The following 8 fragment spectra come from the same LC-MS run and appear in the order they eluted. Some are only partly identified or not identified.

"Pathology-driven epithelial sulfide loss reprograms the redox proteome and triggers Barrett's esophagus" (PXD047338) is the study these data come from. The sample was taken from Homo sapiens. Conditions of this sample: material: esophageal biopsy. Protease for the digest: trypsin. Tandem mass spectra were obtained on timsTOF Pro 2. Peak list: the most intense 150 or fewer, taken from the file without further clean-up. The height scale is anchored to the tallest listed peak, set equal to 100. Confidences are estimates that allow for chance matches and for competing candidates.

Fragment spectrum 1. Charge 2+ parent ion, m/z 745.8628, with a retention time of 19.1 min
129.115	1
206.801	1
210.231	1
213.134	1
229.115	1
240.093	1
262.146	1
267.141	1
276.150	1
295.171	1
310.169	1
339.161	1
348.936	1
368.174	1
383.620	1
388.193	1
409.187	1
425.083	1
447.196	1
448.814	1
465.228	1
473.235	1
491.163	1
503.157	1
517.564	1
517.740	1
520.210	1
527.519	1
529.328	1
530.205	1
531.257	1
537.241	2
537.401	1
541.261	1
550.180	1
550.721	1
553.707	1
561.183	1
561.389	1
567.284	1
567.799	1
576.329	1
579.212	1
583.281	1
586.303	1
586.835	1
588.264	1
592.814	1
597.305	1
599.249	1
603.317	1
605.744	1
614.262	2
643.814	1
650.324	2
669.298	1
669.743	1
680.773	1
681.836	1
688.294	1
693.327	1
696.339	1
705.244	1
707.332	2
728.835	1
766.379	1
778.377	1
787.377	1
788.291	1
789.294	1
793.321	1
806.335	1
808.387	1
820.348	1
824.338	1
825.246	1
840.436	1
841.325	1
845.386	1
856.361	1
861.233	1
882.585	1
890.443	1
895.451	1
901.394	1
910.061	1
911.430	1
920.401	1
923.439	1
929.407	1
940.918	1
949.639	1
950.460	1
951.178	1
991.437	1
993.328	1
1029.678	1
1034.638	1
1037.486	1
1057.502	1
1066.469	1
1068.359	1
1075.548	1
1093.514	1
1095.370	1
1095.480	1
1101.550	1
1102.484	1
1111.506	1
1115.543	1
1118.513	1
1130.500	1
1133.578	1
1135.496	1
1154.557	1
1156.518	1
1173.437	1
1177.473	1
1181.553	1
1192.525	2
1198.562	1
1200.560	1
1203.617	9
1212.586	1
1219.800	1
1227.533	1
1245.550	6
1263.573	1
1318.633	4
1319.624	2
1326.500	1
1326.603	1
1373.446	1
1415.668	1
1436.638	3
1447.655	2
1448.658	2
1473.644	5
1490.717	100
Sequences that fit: {"TAN(deam)AGPPRPSSSGYK": "low, 60%"}
Matched peaks:
541.261 y5
1075.548 y10
1203.617 y12
1318.633 y13
766.379 b8
950.460 b10
1037.486 b11
1181.553 b13
707.332 y7-H2O
1115.543 y11-NH3
1326.603 b14-H2O
1490.717 prec
129.115 Imm-R

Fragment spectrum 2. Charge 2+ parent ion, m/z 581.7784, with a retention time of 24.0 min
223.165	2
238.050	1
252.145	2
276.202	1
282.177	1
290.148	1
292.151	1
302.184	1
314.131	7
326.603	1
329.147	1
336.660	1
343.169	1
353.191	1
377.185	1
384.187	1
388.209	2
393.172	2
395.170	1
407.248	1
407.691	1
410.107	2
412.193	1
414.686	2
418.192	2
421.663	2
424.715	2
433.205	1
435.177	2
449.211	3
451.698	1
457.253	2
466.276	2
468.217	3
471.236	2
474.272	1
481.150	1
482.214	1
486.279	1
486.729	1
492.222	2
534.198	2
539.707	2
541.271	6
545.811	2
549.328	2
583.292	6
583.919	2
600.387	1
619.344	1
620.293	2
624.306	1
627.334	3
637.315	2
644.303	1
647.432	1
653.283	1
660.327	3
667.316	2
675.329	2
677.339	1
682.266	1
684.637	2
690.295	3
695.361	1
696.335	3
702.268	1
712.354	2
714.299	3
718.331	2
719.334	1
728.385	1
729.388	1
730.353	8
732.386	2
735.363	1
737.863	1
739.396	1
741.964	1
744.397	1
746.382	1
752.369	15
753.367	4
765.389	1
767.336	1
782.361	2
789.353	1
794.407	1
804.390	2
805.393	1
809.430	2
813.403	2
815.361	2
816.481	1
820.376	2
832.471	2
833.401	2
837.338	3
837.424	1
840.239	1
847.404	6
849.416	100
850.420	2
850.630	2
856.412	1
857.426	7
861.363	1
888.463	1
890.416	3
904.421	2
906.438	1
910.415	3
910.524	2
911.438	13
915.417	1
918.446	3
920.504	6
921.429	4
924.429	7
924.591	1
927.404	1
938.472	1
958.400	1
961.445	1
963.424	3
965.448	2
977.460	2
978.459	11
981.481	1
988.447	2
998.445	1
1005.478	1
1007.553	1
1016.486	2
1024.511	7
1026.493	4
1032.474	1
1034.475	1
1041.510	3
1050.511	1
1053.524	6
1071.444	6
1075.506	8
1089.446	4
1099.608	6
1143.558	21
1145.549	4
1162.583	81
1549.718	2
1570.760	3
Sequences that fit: {"SPEPGQTW(kyn)TR": "fairly high, 85%"}
Residues the ladder does not order: Q6-T9
Matched peaks:
752.369 y6
849.416 y7
978.459 y8
1075.506 y9
314.131 b3
468.217 b5
988.447 b9
449.211 y3-NH3
677.339 y5-H2O
961.445 y8-NH3
393.172 b4-H2O
384.187 int. PGQT
753.367 y6 isotope
850.420 y7 isotope

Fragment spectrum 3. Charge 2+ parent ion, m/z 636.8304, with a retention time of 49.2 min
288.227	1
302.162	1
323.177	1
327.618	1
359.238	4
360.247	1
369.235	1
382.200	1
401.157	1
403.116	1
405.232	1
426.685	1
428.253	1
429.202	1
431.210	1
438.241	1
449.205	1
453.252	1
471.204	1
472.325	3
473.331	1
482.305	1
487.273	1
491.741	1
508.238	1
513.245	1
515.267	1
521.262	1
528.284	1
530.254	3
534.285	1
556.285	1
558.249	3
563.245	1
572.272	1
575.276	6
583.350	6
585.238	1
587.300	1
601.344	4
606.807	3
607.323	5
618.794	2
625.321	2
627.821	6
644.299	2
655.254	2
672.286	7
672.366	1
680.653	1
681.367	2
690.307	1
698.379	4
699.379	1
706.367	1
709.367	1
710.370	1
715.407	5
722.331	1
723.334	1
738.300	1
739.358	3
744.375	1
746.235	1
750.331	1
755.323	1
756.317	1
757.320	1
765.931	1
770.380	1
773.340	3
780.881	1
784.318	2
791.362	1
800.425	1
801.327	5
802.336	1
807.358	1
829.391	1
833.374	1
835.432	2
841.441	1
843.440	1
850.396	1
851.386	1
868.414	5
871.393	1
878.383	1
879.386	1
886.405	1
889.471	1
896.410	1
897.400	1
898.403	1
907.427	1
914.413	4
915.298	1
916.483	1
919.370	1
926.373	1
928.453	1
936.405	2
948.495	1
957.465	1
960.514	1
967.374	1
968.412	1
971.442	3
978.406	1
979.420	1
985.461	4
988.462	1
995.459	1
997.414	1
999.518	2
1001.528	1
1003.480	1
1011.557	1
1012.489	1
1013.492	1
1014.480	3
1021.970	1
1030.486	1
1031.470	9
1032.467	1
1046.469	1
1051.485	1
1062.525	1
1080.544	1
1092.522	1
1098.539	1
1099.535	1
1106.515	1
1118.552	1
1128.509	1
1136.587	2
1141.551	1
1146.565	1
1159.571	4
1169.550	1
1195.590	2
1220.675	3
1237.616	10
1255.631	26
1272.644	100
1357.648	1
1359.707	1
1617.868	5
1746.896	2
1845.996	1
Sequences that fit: {"LKYENELALR, carrying an aluminium ion in place of three protons (+23.958 Da) at an undetermined site": "fairly high, 90%"}
Matched peaks:
359.238 y3
472.325 y4
715.407 y6
868.414 y7
1031.470 y8
1159.571 y9
558.249 b4
672.286 b5
801.327 b6
914.413 b7
985.461 b8
1098.539 b9
583.350 y5-H2O
698.379 y6-NH3
850.396 y7-H2O
851.386 y7-NH3
1141.551 y9-H2O
655.254 b5-NH3
784.318 b6-NH3
896.410 b7-H2O
897.400 b7-NH3
449.205 b7-NH3++
968.412 b8-NH3
1080.544 b9-H2O
530.254 a4
644.299 a5
773.340 a6
957.465 a8
627.821 prec-H2O++
1272.644 prec
473.331 y4 isotope
699.379 y6-NH3 isotope
802.336 b6 isotope
898.403 b7-NH3 isotope
1032.467 y8 isotope
1099.535 b9 isotope

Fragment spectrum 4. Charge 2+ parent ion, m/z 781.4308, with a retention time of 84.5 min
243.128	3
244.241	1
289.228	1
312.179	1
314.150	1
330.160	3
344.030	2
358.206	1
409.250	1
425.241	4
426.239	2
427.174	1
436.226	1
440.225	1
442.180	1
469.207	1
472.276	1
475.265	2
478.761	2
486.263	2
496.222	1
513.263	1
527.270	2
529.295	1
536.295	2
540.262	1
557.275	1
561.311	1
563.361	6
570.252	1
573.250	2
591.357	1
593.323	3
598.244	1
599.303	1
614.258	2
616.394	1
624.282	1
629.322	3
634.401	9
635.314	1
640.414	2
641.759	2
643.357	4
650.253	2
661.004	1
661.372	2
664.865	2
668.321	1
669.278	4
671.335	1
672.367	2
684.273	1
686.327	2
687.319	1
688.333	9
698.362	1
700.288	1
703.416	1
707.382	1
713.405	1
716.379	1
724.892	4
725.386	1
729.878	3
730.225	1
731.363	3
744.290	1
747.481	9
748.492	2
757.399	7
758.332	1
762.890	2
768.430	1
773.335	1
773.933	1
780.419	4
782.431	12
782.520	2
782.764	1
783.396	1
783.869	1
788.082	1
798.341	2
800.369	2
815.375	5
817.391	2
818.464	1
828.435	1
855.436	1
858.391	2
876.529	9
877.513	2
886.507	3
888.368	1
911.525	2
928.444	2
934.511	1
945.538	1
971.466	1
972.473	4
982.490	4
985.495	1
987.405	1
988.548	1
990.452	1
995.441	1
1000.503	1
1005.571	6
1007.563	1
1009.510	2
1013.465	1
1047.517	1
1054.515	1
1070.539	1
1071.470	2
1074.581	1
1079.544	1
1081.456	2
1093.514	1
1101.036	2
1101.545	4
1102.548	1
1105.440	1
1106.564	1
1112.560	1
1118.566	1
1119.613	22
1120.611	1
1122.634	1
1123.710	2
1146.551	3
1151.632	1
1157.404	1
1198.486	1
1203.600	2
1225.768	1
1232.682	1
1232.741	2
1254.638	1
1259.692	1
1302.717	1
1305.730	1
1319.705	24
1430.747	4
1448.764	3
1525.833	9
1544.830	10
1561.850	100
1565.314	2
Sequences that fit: {"IESLNEEIAFLK(fo)K": "medium, 80%", "IESLNEEIAFLKK(fo)": "very low, 10%"}
Localization is not certain.
Matched peaks, assuming the first:
563.361 y4
634.401 y5
747.481 y6
876.529 y7
1005.571 y8
1119.613 y9
1232.682 y10
1319.705 y11
1448.764 y12
724.892 y12++
330.160 b3
686.327 b6
815.375 b7
928.444 b8
1146.551 b10
988.548 y8-NH3
1302.717 y11-NH3
1430.747 y12-H2O
716.379 y12-NH3++
425.241 b4-H2O
540.262 b5-NH3
668.321 b6-H2O
798.341 b7-NH3
982.490 b9-NH3
1118.566 a10
1561.850 prec
1120.611 y9 isotope

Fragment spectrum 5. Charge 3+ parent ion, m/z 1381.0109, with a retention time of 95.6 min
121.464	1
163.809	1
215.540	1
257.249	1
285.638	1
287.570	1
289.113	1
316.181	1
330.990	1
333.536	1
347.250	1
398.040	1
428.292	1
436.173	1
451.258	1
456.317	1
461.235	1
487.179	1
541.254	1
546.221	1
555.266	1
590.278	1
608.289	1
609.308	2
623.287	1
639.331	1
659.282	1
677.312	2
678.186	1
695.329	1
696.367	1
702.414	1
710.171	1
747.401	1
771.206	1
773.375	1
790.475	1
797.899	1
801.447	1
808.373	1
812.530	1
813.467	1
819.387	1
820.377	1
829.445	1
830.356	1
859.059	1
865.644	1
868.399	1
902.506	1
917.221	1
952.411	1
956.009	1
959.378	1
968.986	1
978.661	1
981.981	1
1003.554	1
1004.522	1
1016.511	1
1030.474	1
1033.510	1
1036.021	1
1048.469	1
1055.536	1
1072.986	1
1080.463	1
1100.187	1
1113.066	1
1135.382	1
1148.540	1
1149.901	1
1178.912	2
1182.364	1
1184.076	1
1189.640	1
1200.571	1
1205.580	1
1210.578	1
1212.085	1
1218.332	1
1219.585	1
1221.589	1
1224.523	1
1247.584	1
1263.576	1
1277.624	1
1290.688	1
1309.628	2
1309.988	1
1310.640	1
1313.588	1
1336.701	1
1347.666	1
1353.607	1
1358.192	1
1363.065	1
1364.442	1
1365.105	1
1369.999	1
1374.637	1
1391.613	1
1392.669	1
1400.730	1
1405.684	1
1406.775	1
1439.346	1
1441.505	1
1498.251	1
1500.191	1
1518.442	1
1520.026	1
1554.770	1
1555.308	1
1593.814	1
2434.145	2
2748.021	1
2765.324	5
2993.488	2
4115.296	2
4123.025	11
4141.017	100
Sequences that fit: {"M(ox)IAVTKSAESPQDAADLFTDLENAFQGKIDAAYFETSK as its M+2 isotope": "low, 45%", "MIAVTKSAESP(ox)QDAADLFTDLENAFQGKIDAAYFETSK as its M+2 isotope": "very low, 10%"}
Localization is not certain.
Matched peaks, assuming the first:
1016.511 y18++
1347.666 y24++
2765.324 y25
747.401 b7
1374.637 b13
1405.684 b26++
1498.251 b28++
1554.770 b29++

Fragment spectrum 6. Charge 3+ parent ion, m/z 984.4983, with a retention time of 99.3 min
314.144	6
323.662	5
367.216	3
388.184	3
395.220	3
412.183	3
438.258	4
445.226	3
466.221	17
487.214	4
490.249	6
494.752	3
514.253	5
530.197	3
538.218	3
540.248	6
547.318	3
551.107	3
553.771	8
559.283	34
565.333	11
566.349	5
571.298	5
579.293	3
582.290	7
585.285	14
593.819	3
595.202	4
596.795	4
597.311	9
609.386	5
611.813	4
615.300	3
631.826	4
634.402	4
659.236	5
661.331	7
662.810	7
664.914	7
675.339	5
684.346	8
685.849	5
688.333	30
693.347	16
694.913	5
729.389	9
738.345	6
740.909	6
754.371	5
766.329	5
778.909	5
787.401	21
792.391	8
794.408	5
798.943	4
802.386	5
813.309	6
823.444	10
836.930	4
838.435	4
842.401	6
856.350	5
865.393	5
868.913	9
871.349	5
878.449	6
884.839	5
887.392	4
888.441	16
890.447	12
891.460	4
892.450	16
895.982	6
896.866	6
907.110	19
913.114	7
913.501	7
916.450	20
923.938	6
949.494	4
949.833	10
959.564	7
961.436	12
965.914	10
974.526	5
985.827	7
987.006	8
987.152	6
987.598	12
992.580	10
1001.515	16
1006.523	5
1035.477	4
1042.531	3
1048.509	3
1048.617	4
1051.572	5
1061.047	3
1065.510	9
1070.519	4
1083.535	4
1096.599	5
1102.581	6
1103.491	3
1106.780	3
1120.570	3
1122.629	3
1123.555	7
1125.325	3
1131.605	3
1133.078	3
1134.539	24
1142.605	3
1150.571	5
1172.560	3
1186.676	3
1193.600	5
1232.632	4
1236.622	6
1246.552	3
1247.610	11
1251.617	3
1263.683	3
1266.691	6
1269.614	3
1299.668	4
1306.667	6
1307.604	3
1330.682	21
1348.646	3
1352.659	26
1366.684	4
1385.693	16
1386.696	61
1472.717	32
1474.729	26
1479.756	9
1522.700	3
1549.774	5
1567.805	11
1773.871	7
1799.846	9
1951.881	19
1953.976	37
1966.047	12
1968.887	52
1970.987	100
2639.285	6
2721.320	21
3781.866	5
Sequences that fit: {"TLPPGVDPTQVSSSLSPEGTLTVEAPM(ox)PK": "low, 60%", "TLPPGVDPTQVSSSLSPEGTLTVEAP(ox)MPK": "very low, 15%", "TLPPGVDPTQVSSSLSPEGTLTVEAPMP(ox)K": "very low, 15%"}
Localization is not certain.
Matched peaks, assuming the first:
559.283 y5
688.333 y6
787.401 y7
888.441 y8
1001.515 y9
1102.581 y10
1385.693 y13
693.347 y13++
1472.717 y14
836.930 y16++
923.938 y18++
913.114 y27+++
565.333 b6
878.449 b9
1006.523 b10
1366.684 b14
1479.756 b15
571.298 y11-H2O++
684.346 y13-H2O++
1567.805 y15-H2O
547.318 b6-H2O
1348.646 b14-H2O
1549.774 b16-NH3

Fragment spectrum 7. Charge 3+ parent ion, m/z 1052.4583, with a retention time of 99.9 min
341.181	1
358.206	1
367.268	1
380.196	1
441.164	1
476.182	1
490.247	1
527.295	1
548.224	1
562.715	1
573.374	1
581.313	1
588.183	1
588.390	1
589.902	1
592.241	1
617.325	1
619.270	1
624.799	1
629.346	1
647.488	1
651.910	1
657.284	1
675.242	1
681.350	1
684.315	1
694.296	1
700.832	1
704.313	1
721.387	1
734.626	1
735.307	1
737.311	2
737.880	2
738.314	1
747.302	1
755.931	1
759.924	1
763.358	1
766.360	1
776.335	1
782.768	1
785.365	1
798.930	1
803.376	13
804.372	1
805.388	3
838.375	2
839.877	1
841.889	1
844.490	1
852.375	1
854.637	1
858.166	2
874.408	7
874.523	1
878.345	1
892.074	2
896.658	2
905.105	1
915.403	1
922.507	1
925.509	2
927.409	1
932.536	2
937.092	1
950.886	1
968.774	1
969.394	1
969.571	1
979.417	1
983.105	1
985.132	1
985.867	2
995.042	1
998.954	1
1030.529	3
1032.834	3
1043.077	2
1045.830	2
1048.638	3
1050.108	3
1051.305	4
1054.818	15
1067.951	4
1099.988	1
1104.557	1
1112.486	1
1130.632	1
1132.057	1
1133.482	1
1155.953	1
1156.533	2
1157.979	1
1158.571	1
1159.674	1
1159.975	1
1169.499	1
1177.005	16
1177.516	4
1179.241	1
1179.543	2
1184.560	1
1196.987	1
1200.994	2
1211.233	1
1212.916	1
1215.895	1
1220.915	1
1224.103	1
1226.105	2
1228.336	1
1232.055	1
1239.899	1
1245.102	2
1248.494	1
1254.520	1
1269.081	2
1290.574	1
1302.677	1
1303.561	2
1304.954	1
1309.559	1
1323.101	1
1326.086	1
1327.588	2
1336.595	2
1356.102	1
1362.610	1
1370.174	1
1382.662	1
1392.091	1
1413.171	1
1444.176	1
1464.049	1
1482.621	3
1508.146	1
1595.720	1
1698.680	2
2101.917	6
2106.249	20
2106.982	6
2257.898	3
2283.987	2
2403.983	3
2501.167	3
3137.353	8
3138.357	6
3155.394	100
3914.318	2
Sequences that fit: {"YRGDQDATM(ox)SILDISMM(diox)TGFAPDTDDLK": "very low, 25%", "YRGDQDATM(ox)SILDISM(diox)MTGFAPDTDDLK": "very low, 15%"}
Localization is not certain.
Matched peaks, assuming the first:
490.247 y4
803.376 y7
874.408 y8
1179.543 y11
737.311 y13++
2101.917 y19
735.307 b6
1254.520 b11
684.315 b12++
1482.621 b13
1595.720 b14
841.889 b15++
1067.951 b19++
1177.005 b21++
785.365 y7-H2O
998.954 y18-H2O++
562.715 b10-NH3++
804.372 y7 isotope
1177.516 b21++ isotope

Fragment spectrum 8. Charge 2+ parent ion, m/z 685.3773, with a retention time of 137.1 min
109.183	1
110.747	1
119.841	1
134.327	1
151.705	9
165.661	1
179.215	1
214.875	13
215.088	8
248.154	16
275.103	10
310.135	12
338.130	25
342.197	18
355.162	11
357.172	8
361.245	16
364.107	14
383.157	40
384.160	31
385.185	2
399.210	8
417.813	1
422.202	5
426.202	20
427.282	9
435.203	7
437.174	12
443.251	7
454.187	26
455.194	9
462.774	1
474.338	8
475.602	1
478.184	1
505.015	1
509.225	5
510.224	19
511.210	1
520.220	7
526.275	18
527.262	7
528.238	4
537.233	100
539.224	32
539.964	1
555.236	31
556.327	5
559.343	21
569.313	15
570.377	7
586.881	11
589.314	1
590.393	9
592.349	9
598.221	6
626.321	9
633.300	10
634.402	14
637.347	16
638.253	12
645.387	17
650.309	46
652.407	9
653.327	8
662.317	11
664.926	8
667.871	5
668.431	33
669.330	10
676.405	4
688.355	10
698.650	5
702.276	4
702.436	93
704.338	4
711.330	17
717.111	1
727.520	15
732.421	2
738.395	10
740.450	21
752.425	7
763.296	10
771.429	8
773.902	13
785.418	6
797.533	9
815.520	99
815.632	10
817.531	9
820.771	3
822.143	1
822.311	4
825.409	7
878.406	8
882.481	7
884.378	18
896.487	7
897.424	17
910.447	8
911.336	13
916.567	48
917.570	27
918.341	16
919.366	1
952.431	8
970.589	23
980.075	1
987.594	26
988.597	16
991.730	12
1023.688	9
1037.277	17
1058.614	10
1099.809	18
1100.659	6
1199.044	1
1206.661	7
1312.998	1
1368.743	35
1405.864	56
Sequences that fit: {"GVD(-h2o)EATIIDILTK": "low, 50%", "GVDE(-h2o)ATIIDILTK": "very low, 30%"}
Localization is not certain.
Matched peaks, assuming the first:
361.245 y3
474.338 y4
702.436 y6
815.520 y7
916.567 y8
987.594 y9
383.157 b4
454.187 b5
555.236 b6
970.589 y9-NH3
537.233 b6-H2O
650.309 b7-H2O
878.406 b9-H2O
355.162 a4
443.251 int. TIID
455.194 b5 isotope
917.570 y8 isotope
988.597 y9 isotope